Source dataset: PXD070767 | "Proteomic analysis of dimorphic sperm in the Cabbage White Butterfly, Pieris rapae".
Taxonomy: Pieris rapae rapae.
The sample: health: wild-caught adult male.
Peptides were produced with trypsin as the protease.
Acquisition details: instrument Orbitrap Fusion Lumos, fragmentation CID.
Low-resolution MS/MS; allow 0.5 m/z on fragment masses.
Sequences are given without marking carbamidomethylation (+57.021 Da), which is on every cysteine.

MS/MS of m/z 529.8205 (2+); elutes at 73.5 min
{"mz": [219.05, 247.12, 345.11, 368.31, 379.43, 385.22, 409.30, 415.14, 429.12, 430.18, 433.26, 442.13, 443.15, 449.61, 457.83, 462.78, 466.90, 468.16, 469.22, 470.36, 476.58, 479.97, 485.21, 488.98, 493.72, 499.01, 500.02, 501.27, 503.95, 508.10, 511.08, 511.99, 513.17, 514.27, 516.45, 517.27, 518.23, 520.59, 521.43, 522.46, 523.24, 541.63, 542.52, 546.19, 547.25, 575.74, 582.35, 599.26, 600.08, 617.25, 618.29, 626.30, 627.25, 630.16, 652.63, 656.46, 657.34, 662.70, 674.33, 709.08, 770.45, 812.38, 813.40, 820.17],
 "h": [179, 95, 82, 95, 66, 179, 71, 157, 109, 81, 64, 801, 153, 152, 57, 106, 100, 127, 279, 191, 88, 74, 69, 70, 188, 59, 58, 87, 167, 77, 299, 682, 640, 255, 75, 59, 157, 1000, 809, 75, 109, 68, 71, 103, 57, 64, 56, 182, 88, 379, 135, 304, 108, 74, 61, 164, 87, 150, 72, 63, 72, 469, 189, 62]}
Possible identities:
1. FVSVLAGPLR (prob. 0.99)
Mods: none | Molecular formula: C50H83N13O12 | Theoretical neutral mass: 1057.6284 Da | Precursor error: -1.9 ppm | Backbone bonds with an ion: 5 of 9 | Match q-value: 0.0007 | From protein: EF-hand domain-containing protein (PMACD_LOCUS4461, A0A821Q344) | Location: 51-60 | Neutral mass: 1057.626 Da | Order not fixed by the main ion series: F1-V2, S3-V4, P8-R10
Peaks accounted for:
520.59	parent-H2O²⁺
442.13	y4
513.17	y5
812.38	y8
617.25	b6
626.30	y6
514.27	y5 isotope
813.40	y8 isotope
599.26	b6-H2O
219.05	a2
385.22	y3
518.23	a5
415.14	b4-H2O
443.15	y4 isotope
618.29	b6 isotope
627.25	y6 isotope
546.19	b5
247.12	b2
600.08	b6-H2O isotope
674.33	b7
433.26	b4